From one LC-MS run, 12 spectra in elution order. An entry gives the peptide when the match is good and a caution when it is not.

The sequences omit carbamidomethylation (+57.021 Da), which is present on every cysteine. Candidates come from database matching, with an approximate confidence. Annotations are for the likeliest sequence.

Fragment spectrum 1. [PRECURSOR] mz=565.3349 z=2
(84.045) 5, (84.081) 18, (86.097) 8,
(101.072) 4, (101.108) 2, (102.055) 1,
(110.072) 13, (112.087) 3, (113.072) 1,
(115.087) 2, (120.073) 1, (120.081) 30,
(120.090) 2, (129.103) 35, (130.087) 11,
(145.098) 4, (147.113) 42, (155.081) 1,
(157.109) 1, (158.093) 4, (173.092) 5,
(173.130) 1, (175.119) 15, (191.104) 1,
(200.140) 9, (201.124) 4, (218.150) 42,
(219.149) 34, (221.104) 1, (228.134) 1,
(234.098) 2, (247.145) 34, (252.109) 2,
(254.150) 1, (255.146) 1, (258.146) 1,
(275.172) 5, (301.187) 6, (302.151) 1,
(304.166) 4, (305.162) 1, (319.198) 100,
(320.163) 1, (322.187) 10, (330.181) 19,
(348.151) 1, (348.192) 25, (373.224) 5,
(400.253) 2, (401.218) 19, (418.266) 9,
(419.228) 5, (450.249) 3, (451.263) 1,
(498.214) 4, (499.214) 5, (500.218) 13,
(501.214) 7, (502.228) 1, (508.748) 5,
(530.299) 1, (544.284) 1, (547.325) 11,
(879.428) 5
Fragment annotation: nothing assigned
Candidate peptides: unknown

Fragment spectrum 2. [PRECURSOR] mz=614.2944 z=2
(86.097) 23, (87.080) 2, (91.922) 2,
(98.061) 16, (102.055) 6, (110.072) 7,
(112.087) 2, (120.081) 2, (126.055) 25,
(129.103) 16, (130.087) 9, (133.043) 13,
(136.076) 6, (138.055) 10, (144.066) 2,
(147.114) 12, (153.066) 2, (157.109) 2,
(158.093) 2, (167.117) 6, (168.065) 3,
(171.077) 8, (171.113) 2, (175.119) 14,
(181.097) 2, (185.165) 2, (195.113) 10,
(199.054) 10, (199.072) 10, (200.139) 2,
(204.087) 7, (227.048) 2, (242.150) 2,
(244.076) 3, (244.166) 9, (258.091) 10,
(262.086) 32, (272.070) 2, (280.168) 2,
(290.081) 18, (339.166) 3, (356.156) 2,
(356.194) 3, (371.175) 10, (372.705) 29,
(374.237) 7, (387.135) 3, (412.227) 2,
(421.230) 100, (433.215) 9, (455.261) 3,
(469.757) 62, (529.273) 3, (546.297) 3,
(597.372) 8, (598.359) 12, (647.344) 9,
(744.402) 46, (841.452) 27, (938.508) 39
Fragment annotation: 147.114 -> y1; 244.166 -> y2; 598.359 -> y6; 841.452 -> y8; 421.230 -> y8(2+); 938.508 -> y9; 469.757 -> y9(2+); 290.081 -> b2; 387.135 -> b3; 129.103 -> y1-18; 130.087 -> y1-17; 412.227 -> y8-18(2+); 272.070 -> b2-18; 102.055 -> a1; 262.086 -> a2; 171.113 -> LG internal; 242.150 -> QL internal; 258.091 -> CP internal; 339.166 -> GPSP internal; 86.097 -> immonium L/I; 133.043 -> immonium C(cam)
Candidate peptides:
1) ECPDQLGPSPK: 0.30

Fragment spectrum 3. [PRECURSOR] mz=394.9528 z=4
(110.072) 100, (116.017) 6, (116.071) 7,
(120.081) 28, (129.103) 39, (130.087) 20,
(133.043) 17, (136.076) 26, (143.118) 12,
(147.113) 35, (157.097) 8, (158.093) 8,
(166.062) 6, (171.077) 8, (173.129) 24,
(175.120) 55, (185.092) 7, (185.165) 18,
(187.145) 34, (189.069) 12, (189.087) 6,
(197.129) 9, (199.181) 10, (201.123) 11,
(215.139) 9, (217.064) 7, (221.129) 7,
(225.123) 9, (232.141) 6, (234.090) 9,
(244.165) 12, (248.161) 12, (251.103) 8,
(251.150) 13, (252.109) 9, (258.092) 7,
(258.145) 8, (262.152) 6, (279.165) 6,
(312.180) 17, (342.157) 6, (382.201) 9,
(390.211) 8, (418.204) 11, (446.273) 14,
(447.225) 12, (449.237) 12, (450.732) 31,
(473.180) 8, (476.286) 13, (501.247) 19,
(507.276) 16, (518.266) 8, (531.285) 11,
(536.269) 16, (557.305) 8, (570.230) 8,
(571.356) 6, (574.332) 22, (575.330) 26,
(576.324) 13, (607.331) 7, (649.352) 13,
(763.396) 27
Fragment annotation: nothing assigned
Candidate peptides: unassigned

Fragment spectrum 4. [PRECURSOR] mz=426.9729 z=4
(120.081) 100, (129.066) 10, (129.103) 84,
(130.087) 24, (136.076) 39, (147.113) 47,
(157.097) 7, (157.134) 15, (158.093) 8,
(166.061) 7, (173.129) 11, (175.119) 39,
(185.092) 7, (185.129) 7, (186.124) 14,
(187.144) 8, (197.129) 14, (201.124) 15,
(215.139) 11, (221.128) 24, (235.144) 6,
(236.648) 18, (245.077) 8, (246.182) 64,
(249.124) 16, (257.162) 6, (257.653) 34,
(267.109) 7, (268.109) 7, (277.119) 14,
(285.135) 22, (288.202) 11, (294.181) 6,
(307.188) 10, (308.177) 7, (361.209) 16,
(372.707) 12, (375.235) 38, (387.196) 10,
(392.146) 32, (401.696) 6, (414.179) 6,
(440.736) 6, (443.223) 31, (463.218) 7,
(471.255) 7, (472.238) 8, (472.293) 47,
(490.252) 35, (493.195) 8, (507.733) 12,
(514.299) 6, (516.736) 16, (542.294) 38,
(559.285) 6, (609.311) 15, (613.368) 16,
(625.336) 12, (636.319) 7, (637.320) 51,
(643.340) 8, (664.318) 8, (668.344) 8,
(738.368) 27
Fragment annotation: nothing assigned
Candidate peptides: none found

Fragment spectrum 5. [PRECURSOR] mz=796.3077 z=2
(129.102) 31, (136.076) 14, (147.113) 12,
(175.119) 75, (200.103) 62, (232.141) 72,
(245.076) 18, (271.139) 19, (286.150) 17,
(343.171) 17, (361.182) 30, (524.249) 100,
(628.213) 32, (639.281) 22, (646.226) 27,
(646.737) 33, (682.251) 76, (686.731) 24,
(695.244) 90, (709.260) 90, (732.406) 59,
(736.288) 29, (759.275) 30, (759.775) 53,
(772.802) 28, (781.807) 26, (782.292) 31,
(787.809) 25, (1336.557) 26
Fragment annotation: nothing assigned
Candidate peptides: not identified

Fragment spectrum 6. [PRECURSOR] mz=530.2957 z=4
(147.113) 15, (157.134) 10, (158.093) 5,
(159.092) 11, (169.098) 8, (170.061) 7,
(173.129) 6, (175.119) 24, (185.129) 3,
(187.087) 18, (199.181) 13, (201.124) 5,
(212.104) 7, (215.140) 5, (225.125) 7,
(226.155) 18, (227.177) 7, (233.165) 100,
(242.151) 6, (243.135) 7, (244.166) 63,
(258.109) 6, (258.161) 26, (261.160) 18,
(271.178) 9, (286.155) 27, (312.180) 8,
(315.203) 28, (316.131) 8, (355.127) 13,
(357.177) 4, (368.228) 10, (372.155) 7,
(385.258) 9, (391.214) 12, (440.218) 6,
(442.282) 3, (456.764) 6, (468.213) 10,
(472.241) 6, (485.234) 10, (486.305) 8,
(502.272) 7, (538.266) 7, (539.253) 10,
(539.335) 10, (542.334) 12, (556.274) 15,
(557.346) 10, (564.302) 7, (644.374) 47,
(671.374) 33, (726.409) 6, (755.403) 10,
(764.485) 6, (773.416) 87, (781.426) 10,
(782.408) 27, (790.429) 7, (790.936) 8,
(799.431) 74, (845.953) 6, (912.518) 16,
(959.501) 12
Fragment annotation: nothing assigned
Candidate peptides: unassigned

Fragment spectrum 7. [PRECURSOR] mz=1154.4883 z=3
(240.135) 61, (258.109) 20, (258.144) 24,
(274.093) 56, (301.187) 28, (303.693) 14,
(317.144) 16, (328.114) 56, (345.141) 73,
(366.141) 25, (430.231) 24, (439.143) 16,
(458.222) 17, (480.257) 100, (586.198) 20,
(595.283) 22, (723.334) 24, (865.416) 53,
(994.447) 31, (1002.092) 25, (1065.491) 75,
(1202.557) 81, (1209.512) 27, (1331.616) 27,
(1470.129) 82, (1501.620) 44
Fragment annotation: nothing assigned
Candidate peptides: no reliable match

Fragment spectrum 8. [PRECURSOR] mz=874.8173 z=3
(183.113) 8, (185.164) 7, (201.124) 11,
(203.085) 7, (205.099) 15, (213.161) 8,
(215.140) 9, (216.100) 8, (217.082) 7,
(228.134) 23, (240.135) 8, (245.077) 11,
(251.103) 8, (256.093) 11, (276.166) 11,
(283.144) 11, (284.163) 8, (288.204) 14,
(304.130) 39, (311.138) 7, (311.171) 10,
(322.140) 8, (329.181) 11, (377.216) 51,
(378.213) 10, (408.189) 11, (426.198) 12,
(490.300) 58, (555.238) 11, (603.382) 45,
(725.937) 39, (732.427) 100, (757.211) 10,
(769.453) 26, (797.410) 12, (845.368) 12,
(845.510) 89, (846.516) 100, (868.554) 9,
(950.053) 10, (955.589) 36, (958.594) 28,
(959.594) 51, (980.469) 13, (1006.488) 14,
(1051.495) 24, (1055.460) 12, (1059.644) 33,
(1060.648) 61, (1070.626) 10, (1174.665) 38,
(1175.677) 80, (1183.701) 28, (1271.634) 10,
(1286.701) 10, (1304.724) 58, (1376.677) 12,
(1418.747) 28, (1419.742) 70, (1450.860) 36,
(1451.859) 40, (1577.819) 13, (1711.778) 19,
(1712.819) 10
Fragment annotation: nothing assigned
Candidate peptides: no peptide assigned
Several fragments fit a peptide of similar m/z: GLGTDEDTLIEILTTR (2+), giving 228.134 -> b3; 276.166 -> y2; 329.181 -> b4; 377.216 -> y3; 490.300 -> y4; 603.382 -> y5; 732.427 -> y6; 845.510 -> y7; 958.594 -> y8; 1059.644 -> y9; 1174.665 -> y10

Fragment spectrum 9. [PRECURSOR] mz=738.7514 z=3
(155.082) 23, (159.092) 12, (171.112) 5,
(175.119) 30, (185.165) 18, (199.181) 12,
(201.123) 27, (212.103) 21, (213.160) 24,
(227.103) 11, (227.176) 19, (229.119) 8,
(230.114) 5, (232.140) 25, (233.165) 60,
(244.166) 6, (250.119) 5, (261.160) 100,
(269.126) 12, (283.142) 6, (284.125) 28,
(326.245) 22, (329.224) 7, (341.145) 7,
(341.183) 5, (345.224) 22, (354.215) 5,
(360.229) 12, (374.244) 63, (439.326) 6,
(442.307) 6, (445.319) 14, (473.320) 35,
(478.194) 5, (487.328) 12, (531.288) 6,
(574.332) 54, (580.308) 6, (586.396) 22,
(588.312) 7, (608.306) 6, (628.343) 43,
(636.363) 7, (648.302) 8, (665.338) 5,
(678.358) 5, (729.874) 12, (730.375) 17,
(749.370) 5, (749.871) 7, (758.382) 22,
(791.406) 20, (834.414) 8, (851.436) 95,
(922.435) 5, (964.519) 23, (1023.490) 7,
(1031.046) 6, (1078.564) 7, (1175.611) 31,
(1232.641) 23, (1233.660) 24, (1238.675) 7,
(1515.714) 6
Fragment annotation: 261.160 -> b2; 374.244 -> b3; 487.328 -> b4; 233.165 -> a2
Candidate peptides:
1) FLLLGICFFFLSKRSHTK: 0.45

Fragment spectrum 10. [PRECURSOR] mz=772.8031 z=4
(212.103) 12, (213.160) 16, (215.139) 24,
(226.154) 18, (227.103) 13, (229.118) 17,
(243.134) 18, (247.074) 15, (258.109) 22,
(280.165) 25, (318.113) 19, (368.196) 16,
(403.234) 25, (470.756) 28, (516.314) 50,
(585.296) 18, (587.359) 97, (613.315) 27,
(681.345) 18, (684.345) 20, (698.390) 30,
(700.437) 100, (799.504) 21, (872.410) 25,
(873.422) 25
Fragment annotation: nothing assigned
Candidate peptides: unknown

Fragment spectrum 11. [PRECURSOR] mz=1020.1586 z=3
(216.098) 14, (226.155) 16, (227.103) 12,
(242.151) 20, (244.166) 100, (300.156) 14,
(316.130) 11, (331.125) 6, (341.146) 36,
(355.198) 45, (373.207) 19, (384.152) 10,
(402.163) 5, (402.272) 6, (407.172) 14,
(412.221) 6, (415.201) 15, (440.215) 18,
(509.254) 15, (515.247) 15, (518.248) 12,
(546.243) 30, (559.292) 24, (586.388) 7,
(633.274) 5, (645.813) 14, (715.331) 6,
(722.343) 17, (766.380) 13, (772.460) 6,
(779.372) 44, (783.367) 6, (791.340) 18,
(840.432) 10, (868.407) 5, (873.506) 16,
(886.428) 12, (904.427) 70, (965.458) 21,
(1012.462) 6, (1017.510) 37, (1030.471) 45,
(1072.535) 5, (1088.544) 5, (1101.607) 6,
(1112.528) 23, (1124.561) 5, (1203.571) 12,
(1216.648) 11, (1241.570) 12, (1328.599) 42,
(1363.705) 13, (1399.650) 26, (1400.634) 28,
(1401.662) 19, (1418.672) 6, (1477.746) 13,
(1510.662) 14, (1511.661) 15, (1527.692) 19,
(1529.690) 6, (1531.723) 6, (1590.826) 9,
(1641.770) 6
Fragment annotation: nothing assigned
Candidate peptides: unknown

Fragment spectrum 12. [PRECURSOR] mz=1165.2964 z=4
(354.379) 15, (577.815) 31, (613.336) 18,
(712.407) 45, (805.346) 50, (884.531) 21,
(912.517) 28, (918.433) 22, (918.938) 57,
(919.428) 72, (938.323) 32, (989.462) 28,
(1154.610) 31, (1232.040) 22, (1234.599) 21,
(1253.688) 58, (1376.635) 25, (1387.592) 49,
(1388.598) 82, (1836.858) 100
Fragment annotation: nothing assigned
Candidate peptides: none found

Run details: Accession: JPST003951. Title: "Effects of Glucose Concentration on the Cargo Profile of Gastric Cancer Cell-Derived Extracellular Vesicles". The sample comes from Mus musculus. Conditions of this sample: strain: GAN-KP gastric cancer cells; material: extracellular vesicles from conditioned medium. The protein sample was treated with trypsin for digestion. MS instrument: Q Exactive.